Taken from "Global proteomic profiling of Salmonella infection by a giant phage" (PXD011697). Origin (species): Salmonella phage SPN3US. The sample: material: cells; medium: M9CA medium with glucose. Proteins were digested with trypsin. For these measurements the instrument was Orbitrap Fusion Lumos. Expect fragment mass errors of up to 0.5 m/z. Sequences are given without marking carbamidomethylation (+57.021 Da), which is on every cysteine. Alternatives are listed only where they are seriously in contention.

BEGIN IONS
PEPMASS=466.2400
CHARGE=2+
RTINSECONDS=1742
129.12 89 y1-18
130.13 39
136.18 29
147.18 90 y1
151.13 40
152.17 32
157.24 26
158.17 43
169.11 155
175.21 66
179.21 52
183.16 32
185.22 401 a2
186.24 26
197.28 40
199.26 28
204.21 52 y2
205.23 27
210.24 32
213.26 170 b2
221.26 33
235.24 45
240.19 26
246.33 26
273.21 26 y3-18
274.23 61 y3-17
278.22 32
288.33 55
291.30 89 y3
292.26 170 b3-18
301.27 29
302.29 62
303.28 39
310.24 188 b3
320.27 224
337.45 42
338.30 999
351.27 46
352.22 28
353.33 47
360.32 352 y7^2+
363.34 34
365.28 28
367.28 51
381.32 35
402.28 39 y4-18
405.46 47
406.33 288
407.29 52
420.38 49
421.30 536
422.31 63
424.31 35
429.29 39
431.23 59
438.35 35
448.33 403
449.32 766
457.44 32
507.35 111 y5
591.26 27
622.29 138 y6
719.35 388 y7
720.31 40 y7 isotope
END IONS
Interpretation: VIPDSESGK
Match confidence: 99%
Competing matches: none close
Modified residues: none
Chemical formula: C39H66N10O16
Calculated mass: 930.4658 Da
Error: -0.4 ppm
Matched intensity: 33%
Bond coverage: 6 of 8
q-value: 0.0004
Protein's organism: Salmonella phage